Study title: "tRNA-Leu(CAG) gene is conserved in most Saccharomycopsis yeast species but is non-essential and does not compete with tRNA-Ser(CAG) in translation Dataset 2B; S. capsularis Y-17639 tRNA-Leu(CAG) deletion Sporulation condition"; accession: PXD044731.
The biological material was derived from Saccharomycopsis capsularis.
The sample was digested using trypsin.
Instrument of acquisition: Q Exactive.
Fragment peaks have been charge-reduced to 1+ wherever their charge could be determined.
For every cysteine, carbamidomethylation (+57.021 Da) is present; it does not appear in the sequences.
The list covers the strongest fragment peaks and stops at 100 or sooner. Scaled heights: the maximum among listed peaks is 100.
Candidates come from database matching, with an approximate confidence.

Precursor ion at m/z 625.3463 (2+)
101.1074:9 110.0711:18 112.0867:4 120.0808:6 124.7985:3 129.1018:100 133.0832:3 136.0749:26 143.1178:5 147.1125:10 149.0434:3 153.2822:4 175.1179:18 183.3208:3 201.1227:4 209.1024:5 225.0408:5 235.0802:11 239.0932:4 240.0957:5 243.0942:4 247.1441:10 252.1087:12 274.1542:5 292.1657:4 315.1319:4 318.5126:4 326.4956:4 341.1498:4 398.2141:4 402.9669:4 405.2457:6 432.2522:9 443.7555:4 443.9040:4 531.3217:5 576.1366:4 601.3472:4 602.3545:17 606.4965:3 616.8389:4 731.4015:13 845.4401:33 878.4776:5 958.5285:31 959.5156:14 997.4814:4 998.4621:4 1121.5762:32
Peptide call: KYLNEAVAVSR
Est. probability: 0.99
Modifications: none
Formula: C55H92N16O17
Precursor error: -3.7 ppm
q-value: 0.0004
Protein: Pyrimidine-specific carbamoyl phosphate synthase-aspartate carbamoyl transferase (DASC09_030610, A0AAV5QM84)
Residues: 1154-1164
What each peak is:
- a1, 101.1074
- imm. R-17, 112.0867
- imm. Y, 136.0749
- y1, 175.1179
- b2-18, 274.1542
- b2, 292.1657
- b3, 405.2457
- y4, 432.2522
- y5, 531.3217
- y6, 602.3545
- precursor-17^2, 616.8389
- y7, 731.4015
- y8, 845.4401
- y9, 958.5285
- y10, 1121.5762